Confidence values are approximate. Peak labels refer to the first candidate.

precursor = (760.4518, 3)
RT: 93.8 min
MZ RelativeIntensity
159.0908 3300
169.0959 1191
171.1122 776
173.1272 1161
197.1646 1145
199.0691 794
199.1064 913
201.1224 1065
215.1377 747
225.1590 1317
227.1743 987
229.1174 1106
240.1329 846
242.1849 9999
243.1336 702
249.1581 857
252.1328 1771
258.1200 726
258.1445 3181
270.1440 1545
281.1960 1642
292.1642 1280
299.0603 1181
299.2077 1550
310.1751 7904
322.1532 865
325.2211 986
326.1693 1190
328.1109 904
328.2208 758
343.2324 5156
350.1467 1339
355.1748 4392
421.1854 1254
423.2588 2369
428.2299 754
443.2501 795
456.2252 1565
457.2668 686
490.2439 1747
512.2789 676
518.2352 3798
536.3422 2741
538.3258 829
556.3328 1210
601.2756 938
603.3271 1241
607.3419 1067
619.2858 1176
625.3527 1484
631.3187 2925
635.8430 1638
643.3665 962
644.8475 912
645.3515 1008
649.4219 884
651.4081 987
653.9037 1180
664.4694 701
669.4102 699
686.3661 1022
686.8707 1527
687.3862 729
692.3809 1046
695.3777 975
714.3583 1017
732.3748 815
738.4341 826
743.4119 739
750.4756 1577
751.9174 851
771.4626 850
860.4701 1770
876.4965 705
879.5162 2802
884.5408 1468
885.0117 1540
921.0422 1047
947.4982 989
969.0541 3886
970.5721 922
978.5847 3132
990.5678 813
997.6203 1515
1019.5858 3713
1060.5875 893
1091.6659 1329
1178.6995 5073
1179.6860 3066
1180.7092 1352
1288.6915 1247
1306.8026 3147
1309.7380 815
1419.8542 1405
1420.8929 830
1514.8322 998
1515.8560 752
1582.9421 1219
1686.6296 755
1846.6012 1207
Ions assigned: 310.1751 -> y2; 423.2588 -> y3; 536.3422 -> y4; 649.4219 -> y5; 325.2211 -> y5^2+; 750.4756 -> y6; 879.5162 -> y7; 978.5847 -> y8; 1091.6659 -> y9; 1178.6995 -> y10; 1306.8026 -> y11; 653.9037 -> y11^2+; 1582.9421 -> y13; 885.0117 -> y14^2+; 969.0541 -> y16^2+; 1019.5858 -> y17^2+; 242.1849 -> b2; 343.2324 -> b3; 860.4701 -> b7; 292.1642 -> y2-18; 876.4965 -> y14-17^2+; 225.1590 -> b2-17; 169.0959 -> int PA; 171.1122 -> int TP-28; 173.1272 -> int SI-28; 199.1064 -> int TP; 201.1224 -> int SI; 215.1377 -> int TI; 227.1743 -> int IL; 229.1174 -> int VE; 252.1328 -> int TPA-18; 270.1440 -> int TPA; 322.1532 -> int WY-28; 328.2208 -> int TIL; 350.1467 -> int WY; 355.1748 -> int PAW; 421.1854 -> int AWY; 443.2501 -> int IVET; 456.2252 -> int TPAW; 457.2668 -> int ETIL; 518.2352 -> int PAWY; 631.3187 -> int PAWYL; 159.0908 -> Imm-W
Peptide candidates:
  LKTPAWYLKSIVETILIYK [very strong]
Elemental formula: C112H179N23O27
Precursor error: -0.2 ppm
Share of listed intensity explained: 60%
Backbone bonds with an ion: 15 of 18
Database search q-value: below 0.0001
Organism: Canis lupus
Precursor neutral mass: 2278.334 Da

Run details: Taxonomy: Canis lupus familiaris. Recorded for this sample: strain: MDCK; material: cells; genotype: FLAG-tagged ASK1 stable expression with tetracycline-inducible Scrib shRNA; extract: biotin switch, anti-FLAG immunoprecipitation of ASK1, trypsin digest. The protease here was trypsin. The instrument was Q Exactive.